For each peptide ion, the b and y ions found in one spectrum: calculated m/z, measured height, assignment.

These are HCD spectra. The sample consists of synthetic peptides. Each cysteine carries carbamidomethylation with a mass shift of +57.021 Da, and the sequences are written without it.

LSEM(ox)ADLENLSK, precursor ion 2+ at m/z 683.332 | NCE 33
147.113; 16% [y1],
201.123; 26% [b2],
234.145; 53% [y2],
330.166; 16% [b3],
347.229; 19% [y3],
461.272; 42% [y4],
477.201; 9% [b4],
518.753; 19% [y9^2+],
548.238; 4% [b5],
583.274; 6% [y10^2+],
590.314; 38% [y5],
626.790; 6% [y11^2+],
663.265; 9% [b6],
703.398; 48% [y6],
776.349; 2% [b7],
818.425; 71% [y7],
889.463; 100% [y8],
905.392; 3% [b8],
1019.435; 7% [b9],
1036.498; 39% [y9],
1132.519; 2% [b10],
1165.541; 15% [y10],
1252.573; 19% [y11]

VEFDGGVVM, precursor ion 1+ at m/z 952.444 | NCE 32
229.118; 100% [b2],
249.127; 36% [y2],
376.187; 24% [b3],
491.214; 29% [b4],
577.265; 59% [y6],
605.257; 88% [b6],
704.325; 33% [b7]

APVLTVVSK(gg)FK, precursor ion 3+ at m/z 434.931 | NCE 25
147.113; 23% [y1],
169.097; 7% [b2],
268.166; 7% [b3],
294.181; 13% [y2],
312.179; 8% [y4^2+],
361.713; 12% [y5^2+],
381.250; 4% [b4],
482.297; 17% [b5],
518.313; 3% [y8^2+],
536.319; 21% [y3],
581.366; 27% [b6],
623.351; 100% [y4],
680.434; 4% [b7],
722.420; 34% [y5],
821.488; 4% [y6],
922.536; 5% [y7],
1035.620; 2% [y8]

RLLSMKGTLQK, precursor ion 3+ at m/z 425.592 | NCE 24
147.113; 37% [y1],
270.192; 4% [b2],
275.171; 7% [y2],
337.713; 13% [y6^2+],
383.277; 17% [b3],
388.255; 4% [y3],
393.736; 6% [b7^2+],
403.234; 7% [y7^2+],
444.260; 10% [b8^2+],
470.309; 38% [b4],
489.303; 7% [y4],
500.802; 24% [b9^2+],
546.325; 90% [y5],
564.832; 21% [b10^2+],
601.349; 100% [b5],
674.420; 20% [y6],
729.444; 9% [b6],
805.460; 5% [y7]

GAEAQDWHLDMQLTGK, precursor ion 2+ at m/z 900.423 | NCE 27
147.113; 40% [y1],
204.134; 80% [y2],
258.108; 40% [b3],
305.182; 100% [y3],
329.146; 40% [b4],
418.266; 40% [y4],
572.231; 40% [b6],
677.365; 40% [y6],
691.793; 20% [b12^2+],
771.872; 80% [y13^2+],
792.392; 40% [y7],
836.393; 80% [y14^2+],
871.912; 20% [y15^2+],
895.369; 40% [b8],
905.476; 80% [y8],
1008.453; 40% [b9],
1042.535; 100% [y9],
1123.480; 60% [b10],
1228.614; 80% [y10],
1254.521; 20% [b11],
1343.641; 60% [y11],
1382.579; 40% [b12],
1495.663; 60% [b13]

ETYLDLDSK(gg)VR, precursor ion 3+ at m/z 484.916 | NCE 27
175.119; 26% [y1],
231.098; 10% [b2],
258.666; 4% [y3^2+],
274.187; 53% [y2],
302.182; 24% [y4^2+],
359.696; 24% [y5^2+],
394.161; 5% [b3],
416.238; 42% [y6^2+],
473.751; 55% [y7^2+],
507.245; 2% [b4],
516.325; 27% [y3],
530.293; 43% [y8^2+],
603.357; 72% [y4],
611.825; 17% [y9^2+],
622.272; 7% [b5],
662.349; 3% [y10^2+],
718.384; 100% [y5],
735.356; 1% [b6],
831.468; 21% [y6],
946.495; 38% [y7],
1059.579; 5% [y8]

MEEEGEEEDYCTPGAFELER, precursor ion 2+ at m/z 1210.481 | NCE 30
175.119; 10% [y1],
261.090; 19% [b2],
304.162; 7% [y2],
390.133; 13% [b3],
417.246; 10% [y3],
519.176; 8% [b4],
546.288; 11% [y4],
576.197; 4% [b5],
693.357; 15% [y5],
705.240; 4% [b6],
764.394; 5% [y6],
821.415; 8% [y7],
834.282; 5% [b7],
918.468; 100% [y8],
963.325; 4% [b8],
1019.516; 27% [y9],
1078.352; 4% [b9],
1179.546; 26% [y10],
1342.610; 17% [y11],
1457.637; 13% [y12],
1586.679; 7% [y13],
1715.722; 4% [y14]

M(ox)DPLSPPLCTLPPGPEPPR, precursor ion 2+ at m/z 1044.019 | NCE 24
263.070; 5% [b2],
360.122; 4% [b3],
369.224; 8% [y3],
473.206; 9% [b4],
560.238; 32% [b5],
595.320; 2% [y5],
652.341; 1% [y6],
657.291; 2% [b6],
749.394; 5% [y7],
764.403; 100% [y14^2+],
807.919; 6% [y15^2+],
846.447; 47% [y8],
867.428; 3% [b8],
912.987; 22% [y17^2+],
959.531; 3% [y9],
1027.459; 2% [b9],
1060.579; 3% [y10],
1220.609; 5% [y11],
1241.590; 12% [b11],
1430.746; 5% [y13],
1527.799; 49% [y14],
1589.770; 2% [b15],
1614.831; 8% [y15]

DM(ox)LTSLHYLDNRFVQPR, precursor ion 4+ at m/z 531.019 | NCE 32
175.119; 3% [y1],
263.070; 22% [b2],
272.172; 2% [y2],
376.154; 2% [b3],
400.230; 2% [y3],
458.759; 100% [y7^2+],
482.253; 23% [y11^3+],
499.299; 6% [y4],
516.273; 8% [y8^2+],
519.948; 6% [y12^3+],
548.958; 14% [y13^3+],
572.815; 29% [y9^2+],
582.641; 40% [y14^3+],
620.336; 29% [y15^3+],
646.367; 5% [y5],
654.346; 67% [y10^2+],
669.347; 2% [y16^3+],
722.876; 32% [y11^2+],
779.418; 7% [y12^2+],
822.934; 15% [y13^2+],
873.458; 7% [y14^2+]

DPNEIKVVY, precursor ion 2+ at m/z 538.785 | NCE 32
182.081; 100% [y1],
213.087; 18% [b2],
281.150; 29% [y2],
327.130; 11% [b3],
349.179; 3% [b6^2+],
380.218; 1% [y3],
398.714; 10% [b7^2+],
448.248; 3% [b8^2+],
456.173; 49% [b4],
481.271; 24% [y8^2+],
508.313; 20% [y4],
569.257; 39% [b5],
621.397; 17% [y5],
697.352; 18% [b6],
750.440; 8% [y6],
796.420; 59% [b7],
864.483; 12% [y7],
895.488; 17% [b8]